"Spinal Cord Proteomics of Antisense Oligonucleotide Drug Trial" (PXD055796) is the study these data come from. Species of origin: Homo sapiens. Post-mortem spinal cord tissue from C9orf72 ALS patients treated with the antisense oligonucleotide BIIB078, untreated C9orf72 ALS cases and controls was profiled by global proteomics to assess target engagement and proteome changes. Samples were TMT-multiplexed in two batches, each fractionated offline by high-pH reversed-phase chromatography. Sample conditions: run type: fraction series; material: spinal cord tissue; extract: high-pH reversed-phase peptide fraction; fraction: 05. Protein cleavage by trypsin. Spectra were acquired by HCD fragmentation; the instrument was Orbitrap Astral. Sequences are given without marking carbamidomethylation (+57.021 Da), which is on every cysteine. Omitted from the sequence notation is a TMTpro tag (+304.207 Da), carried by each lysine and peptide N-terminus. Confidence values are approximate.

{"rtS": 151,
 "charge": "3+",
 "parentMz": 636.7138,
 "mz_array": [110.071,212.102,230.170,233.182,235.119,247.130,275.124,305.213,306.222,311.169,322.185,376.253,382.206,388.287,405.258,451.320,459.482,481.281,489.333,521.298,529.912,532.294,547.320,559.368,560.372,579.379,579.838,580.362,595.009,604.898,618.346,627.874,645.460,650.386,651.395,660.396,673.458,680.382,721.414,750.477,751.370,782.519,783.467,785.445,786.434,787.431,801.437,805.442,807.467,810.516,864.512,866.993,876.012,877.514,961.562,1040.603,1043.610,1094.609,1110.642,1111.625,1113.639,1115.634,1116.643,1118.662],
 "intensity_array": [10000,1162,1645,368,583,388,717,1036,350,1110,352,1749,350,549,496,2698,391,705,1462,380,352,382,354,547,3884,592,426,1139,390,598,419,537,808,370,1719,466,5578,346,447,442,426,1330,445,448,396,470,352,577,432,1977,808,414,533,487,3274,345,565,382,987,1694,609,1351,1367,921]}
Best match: AIAIHHPNVAEK, almost certain, 99%
Mods: only the fixed ones
Molecular formula: C74[13C]14H144N20[15N]4O22
Precursor mass error: -2.2 ppm
Share of listed intensity explained: 66%
Protein match: Protease 1 (P15636)
Organism: Achromobacter lyticus
Termini: one end was not made by the enzyme
Residues the ladder does not order: none
Fragment ions: 110.07 (imm. H), 212.10 (int. PN), 235.12 (int. HP), 247.13 (int. HH-CO), 275.12 (int. HH), 305.21 (cleaved tag), 311.17 (int. PNV), 322.19 (int. AIH), 376.25 (b1), 382.21 (int. PNVA), 451.32 (y1), 481.28 (y6++), 489.33 (b2), 560.37 (b3), 579.84 (b8++), 580.36 (y2), 618.35 (y8++), 645.46 (a4), 651.40 (y3), 673.46 (b4), 750.48 (y4), 782.52 (a5), 810.52 (b5), 864.51 (y5), 961.56 (y6)